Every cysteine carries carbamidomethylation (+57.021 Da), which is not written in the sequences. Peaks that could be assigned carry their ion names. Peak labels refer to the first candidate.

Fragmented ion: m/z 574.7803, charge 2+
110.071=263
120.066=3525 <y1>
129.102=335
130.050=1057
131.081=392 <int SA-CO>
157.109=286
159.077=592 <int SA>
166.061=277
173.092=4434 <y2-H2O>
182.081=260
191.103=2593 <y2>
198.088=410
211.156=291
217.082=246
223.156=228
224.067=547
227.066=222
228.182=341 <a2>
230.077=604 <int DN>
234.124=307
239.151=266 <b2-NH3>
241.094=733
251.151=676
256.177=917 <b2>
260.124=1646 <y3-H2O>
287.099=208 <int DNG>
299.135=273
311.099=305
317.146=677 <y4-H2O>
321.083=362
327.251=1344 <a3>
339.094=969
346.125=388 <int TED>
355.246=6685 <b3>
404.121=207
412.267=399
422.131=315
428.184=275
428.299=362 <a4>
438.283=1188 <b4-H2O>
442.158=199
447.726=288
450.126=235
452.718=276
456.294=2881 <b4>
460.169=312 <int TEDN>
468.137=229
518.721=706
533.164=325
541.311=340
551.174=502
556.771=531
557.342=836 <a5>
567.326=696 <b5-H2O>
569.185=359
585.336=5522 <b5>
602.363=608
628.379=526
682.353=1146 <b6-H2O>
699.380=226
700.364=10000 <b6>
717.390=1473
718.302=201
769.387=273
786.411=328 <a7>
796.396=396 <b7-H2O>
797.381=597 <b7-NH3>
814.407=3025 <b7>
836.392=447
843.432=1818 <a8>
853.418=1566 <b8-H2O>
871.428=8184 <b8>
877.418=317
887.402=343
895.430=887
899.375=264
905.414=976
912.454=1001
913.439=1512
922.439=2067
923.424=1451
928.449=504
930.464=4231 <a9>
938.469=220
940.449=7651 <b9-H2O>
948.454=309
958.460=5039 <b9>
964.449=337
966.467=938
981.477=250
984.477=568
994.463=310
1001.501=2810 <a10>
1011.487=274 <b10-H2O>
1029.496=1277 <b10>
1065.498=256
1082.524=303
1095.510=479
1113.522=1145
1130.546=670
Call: RVVTEDNGSAT [0.99]
Modifications: none; Chemical formula: C45H77N15O20; Theoretical neutral mass: 1147.5469 Da; Bond coverage: 9 of 10; Protein match: Cytochrome b-c1 complex subunit 1, mitochondrial (ucr-1, P98080); Taxon: Caenorhabditis elegans

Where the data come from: Sample origin: Caenorhabditis elegans. Proteolysis was carried out with chymotrypsin.